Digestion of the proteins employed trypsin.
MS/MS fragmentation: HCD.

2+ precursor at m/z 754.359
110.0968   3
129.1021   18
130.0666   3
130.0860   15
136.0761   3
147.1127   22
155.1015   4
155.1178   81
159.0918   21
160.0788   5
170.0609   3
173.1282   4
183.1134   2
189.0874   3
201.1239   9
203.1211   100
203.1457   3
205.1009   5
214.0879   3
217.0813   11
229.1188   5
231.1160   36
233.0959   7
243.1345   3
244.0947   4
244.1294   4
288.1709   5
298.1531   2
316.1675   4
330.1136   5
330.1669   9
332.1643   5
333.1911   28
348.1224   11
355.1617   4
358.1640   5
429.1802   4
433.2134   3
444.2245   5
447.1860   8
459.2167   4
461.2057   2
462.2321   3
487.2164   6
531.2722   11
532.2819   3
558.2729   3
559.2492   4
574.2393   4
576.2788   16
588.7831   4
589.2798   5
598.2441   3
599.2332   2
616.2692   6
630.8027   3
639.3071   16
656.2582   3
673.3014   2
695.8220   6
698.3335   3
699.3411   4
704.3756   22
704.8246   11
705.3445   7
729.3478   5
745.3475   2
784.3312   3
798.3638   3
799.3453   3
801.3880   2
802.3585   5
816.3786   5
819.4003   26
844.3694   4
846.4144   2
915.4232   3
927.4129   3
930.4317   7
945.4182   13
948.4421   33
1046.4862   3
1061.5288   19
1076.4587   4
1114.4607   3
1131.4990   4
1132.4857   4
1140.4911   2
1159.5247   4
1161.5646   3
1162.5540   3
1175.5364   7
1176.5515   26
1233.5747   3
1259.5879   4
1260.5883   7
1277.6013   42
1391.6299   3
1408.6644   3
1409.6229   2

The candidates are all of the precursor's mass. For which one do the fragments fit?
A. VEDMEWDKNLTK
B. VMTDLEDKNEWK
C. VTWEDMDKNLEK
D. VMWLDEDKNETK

B. The counts of b and y ions that match are 5 for A, 20 for B, 4 for C and 7 for D.

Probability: 99%
Identified fragments: y1-H2O+ = 129.1021, y1-NH3+ = 130.0860, y1+ = 147.1127, imm. W = 159.0918, internal TD-CO = 189.0874, internal DL-CO = 201.1239, a2+ = 203.1211, internal MT-CO = 205.1009, internal TD = 217.0813, internal DL = 229.1188, b2+ = 231.1160, internal MT = 233.0959, internal LE = 243.1345, internal NE = 244.0947, internal DK = 244.1294, y2-NH3+ = 316.1675, internal MTD-H2O = 330.1136, internal TDL = 330.1669, b3+ = 332.1643, y2+ = 333.1911, internal MTD = 348.1224, internal DLE = 358.1640, b4-H2O+ = 429.1802, y3-H2O+ = 444.2245, b4+ = 447.1860, internal MTDL = 461.2057, y3+ = 462.2321, internal EDKN = 487.2164, y8++ = 531.2722, y4-H2O+ = 558.2729, y4-NH3+ = 559.2492, y4+ = 576.2788, y9++ = 588.7831, y9++ 13C = 589.2798, y10++ = 639.3071, y11-H2O++ = 695.8220, y5+ = 704.3756, y11++ = 704.8246, p-H2O++ = 745.3475, y6-H2O+ = 801.3880, y6+ = 819.4003, b8-NH3+ = 915.4232, y7-H2O+ = 930.4317, y7+ = 948.4421, b9+ = 1046.4862, y8+ = 1061.5288, y9-NH3+ = 1159.5247, b10+ = 1175.5364, y9+ = 1176.5515, y10-H2O+ = 1259.5879, y10-NH3+ = 1260.5883, y10+ = 1277.6013, y11-NH3+ = 1391.6299, y11+ = 1408.6644